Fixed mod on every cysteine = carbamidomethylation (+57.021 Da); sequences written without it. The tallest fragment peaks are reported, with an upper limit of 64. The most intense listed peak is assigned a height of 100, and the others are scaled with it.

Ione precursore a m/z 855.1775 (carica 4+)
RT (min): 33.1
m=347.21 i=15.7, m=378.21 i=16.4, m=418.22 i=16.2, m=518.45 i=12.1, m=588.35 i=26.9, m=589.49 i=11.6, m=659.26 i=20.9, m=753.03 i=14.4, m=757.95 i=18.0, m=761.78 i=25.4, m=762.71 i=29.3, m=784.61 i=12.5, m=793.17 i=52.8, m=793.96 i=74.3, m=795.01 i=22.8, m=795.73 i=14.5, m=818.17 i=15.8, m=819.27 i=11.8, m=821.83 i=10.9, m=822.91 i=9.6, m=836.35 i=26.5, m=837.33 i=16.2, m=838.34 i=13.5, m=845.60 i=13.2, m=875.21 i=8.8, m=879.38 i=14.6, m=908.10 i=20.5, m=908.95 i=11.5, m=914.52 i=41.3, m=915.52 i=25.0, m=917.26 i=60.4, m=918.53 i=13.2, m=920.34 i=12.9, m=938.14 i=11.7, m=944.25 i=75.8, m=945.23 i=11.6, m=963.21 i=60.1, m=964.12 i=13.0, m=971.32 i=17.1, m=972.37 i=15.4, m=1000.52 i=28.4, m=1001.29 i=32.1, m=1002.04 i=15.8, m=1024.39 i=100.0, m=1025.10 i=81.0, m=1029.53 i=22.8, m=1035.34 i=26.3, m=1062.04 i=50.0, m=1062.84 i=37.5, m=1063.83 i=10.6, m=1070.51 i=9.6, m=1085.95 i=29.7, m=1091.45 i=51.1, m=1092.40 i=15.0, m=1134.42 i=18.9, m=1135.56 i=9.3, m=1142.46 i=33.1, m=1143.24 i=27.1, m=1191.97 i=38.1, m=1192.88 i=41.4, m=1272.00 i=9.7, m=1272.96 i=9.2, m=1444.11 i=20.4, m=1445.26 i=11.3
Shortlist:
* IVGGDGVCTDKVAELAGDAIDNIVCSEAGLALSK, probability 90%
Mods: only the fixed ones | Molecular formula: C143H241N39O53S2 | Theoretical neutral mass: 3416.6803 Da | Intensity explained: 22% | Bonds covered: 11 of 33
Fragment annotation: y(3) 347.21; y(4) 418.22; y(6) 588.35; y(7) 659.26; y(10) 1035.34; y(10)^2 518.45; y(11) 1134.42; y(18)^2 917.26; b(15)^2 757.95; b(17)^2 821.83; b(22)^2 1085.95; b(23)^2 1142.46; b(24)^2 1191.97; b(29)^2 1444.11; y(6) M+1 589.49; y(11) M+1 1135.56

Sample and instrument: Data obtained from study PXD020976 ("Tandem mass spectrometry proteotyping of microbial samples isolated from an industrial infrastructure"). enzyme=trypsin. Spectra from LTQ Orbitrap. The fragment scans are low resolution (about ±0.5 m/z).